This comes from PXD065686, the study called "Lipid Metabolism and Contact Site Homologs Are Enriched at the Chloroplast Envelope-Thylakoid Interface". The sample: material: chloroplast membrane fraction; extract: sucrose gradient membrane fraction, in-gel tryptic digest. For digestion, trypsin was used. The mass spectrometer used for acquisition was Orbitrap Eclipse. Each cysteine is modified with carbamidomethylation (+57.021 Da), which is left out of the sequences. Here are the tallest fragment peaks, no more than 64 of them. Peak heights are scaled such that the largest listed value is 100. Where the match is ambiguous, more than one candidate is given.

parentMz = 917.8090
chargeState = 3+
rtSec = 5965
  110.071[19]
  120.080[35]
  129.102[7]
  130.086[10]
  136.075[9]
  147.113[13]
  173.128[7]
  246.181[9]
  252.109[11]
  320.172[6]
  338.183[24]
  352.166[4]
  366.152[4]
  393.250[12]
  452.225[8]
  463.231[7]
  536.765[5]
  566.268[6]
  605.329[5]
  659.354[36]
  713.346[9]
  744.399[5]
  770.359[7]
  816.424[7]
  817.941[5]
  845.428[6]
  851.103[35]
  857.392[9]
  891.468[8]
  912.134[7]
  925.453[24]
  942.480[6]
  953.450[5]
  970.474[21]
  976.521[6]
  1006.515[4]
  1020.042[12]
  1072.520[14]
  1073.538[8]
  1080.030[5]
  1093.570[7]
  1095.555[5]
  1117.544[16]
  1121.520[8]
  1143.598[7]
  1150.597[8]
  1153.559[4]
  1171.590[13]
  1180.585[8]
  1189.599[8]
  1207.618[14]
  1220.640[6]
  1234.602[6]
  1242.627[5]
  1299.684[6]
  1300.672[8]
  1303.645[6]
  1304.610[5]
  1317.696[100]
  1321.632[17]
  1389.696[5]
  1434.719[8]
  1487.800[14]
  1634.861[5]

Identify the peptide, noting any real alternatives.
TVHNNFSGLFFGIPFTRPNPDFVK
Assignment confidence: 99%
Alternative assignments: -

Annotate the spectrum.
147.113 is y(1) | 246.181 is y(2) | 393.250 is y(3) | 605.329 is y(5) | 816.424 is y(7) | 1220.640 is y(10) | 1317.696 is y(11) | 659.354 is y(11)²⁺ | 1487.800 is y(13) | 744.399 is y(13)²⁺ | 1634.861 is y(14) | 817.941 is y(14)²⁺ | 891.468 is y(15)²⁺ | 976.521 is y(17)²⁺ | 1020.042 is y(18)²⁺ | 1093.570 is y(19)²⁺ | 1150.597 is y(20)²⁺ | 1207.618 is y(21)²⁺ | 851.103 is y(22)³⁺ | 338.183 is b(3) | 452.225 is b(4) | 566.268 is b(5) | 857.392 is b(8) | 970.474 is b(9) | 1117.544 is b(10) | 1321.632 is b(12) | 1434.719 is b(13) | 129.102 is y(1)-H2O | 130.086 is y(1)-NH3 | 1299.684 is y(11)-H2O | 1300.672 is y(11)-NH3 | 320.172 is b(3)-H2O | 953.450 is b(9)-NH3 | 1304.610 is b(12)-NH3 | 173.128 is a(2) | 942.480 is a(9) | 912.134 is p-NH3³⁺ | 252.109 is HN internal | 352.166 is FFG internal | 366.152 is HNN internal | 110.071 is H immonium | 120.080 is F immonium